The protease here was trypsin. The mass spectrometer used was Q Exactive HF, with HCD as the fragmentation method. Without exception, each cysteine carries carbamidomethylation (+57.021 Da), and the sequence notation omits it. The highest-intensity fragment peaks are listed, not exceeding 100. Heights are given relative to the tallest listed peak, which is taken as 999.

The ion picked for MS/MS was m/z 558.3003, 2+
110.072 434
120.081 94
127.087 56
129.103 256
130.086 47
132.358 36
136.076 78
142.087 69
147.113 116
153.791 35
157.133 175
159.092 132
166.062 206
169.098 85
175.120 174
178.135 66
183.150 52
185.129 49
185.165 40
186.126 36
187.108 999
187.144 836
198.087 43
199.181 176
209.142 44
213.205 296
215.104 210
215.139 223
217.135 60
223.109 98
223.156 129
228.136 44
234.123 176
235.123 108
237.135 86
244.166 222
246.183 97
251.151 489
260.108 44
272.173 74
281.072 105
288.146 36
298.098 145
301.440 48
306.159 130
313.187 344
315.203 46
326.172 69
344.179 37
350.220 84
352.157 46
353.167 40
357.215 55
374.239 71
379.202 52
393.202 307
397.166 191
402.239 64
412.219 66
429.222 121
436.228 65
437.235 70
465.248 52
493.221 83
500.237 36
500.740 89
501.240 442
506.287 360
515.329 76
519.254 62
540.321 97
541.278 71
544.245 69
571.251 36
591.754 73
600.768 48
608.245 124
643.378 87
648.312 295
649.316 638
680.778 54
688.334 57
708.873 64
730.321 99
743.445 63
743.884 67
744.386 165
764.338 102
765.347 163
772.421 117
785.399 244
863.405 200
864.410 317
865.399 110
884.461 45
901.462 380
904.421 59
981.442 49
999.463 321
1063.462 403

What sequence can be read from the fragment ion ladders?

The precursor's neutral mass is 1114.586 Da, given m/z 558.3003 and charge 2+.

Here is the y series, read from the C-terminus and starting from water plus a proton (19.018):
y1 147.113: +128.095 = K
y2 244.166: +97.053 = P
y3 315.203: +71.037 = A
y4 402.239: +87.036 = S
y6 643.378: +241.139 = a gap consistent with L/I + Q
y7 772.421: +129.043 = E
y8 901.462: +129.041 = E
From the final y ion to the whole peptide (MH+): 214.13 = a gap consistent with L/I + T

b series, read from the N-terminus, starting from a proton (1.007):
b2 215.139: +214.132 = a gap consistent with L/I + T
b3 344.179: +129.040 = E

What the steps support is {214.132}EE{241.139}SAPK; they leave the rest open.

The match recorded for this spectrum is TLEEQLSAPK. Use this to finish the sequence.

214.132: TL, 214.132 by calculation
241.139: QL, 241.143 by calculation
The whole peptide comes to 1114.587 Da, against 1114.586 measured.

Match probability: 99%
Peak annotations:
  129.103 y1-H2O
  130.086 y1-NH3
  147.113 y1
  187.144 a2
  215.139 b2
  244.166 y2
  313.187 y6-H2O++
  315.203 y3
  326.172 b3-H2O
  344.179 b3
  402.239 y4
  643.378 y6
  772.421 y7
  901.462 y8
Looks chimeric with: LHVDPDNFR (2+, m/z 556.78): y1 175.120, b2 251.151, b3 350.220, y3 436.228, b4 465.248, y5 648.312, y8 999.463